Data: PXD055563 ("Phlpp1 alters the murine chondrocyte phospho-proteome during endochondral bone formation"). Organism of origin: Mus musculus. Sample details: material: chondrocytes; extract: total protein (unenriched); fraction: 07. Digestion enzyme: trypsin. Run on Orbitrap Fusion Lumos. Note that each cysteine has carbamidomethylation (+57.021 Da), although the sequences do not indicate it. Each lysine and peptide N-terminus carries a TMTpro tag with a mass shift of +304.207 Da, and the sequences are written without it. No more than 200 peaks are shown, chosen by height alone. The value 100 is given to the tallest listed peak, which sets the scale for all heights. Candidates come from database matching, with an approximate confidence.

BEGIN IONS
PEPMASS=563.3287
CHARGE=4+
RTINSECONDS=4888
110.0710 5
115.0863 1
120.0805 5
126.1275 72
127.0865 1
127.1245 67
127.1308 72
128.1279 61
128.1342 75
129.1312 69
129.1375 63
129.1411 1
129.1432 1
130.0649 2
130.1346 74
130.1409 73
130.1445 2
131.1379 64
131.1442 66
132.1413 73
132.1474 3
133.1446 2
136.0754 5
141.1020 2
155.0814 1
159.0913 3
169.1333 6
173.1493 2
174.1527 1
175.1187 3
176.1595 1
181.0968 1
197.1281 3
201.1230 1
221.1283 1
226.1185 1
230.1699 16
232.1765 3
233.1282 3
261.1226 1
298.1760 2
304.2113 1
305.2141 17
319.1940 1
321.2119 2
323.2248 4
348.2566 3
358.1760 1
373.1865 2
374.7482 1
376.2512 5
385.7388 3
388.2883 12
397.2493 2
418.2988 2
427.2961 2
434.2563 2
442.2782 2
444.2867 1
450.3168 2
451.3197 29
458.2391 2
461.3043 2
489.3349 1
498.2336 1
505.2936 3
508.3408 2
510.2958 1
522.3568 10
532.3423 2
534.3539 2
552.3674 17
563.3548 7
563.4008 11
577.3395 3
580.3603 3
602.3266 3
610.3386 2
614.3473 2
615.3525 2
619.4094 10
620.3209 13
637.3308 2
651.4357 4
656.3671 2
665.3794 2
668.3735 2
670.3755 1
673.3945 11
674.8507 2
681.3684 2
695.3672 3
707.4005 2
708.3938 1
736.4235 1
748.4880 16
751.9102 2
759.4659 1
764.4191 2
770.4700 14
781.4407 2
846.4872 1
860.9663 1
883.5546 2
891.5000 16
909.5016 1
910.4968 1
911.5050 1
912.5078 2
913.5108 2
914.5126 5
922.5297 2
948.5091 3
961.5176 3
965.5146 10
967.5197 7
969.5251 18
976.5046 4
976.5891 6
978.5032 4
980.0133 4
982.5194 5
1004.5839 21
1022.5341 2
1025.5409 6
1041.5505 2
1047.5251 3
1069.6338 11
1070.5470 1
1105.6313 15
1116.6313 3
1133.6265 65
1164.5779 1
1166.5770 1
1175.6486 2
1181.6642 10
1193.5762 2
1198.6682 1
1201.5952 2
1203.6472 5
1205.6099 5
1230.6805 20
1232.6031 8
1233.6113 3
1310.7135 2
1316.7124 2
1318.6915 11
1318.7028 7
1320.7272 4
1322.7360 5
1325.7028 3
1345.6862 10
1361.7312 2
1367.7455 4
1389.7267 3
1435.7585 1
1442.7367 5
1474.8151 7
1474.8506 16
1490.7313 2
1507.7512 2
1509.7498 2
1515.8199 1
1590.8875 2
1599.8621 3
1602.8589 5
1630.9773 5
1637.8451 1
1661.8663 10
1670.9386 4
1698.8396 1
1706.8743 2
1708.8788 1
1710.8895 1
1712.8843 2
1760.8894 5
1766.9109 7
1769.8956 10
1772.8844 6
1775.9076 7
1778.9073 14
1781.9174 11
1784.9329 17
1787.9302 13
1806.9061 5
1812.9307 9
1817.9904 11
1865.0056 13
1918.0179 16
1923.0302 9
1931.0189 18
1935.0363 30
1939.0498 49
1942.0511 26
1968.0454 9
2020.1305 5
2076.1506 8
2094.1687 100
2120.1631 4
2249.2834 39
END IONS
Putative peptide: AEDKEWIPVTK with a sodium ion in place of a proton (+21.982 Da); the site is not settled, probability 0.40
Peak annotations: tag reporter = 126.13 | tag reporter = 127.12 | tag reporter = 127.13 | tag reporter = 128.13 | tag reporter = 128.13 | tag reporter = 129.13 | tag reporter = 129.14 | tag reporter = 129.14 | tag reporter = 129.14 | tag reporter = 130.13 | tag reporter = 130.14 | tag reporter = 130.14 | tag reporter = 131.14 | tag reporter = 131.14 | tag reporter = 132.14 | tag reporter = 132.15 | tag reporter = 133.14 | immonium W = 159.09 | intact tag = 305.21 | a1 = 348.26 | y4^2 = 374.75 | b1 = 376.25 | y1 = 451.32 | b2 = 505.29 | y2-H2O = 534.35 | y2 = 552.37 | b5^2 = 602.33 | b3 = 620.32 | y3 = 651.44 | b6^2 = 695.37 | y4 = 748.49 | b7^2 = 751.91 | a5 = 1175.65 | y7 = 1198.67 | b5 = 1203.65 | a6 = 1361.73 | b6 = 1389.73 | b8 = 1599.86 | y8 = 1630.98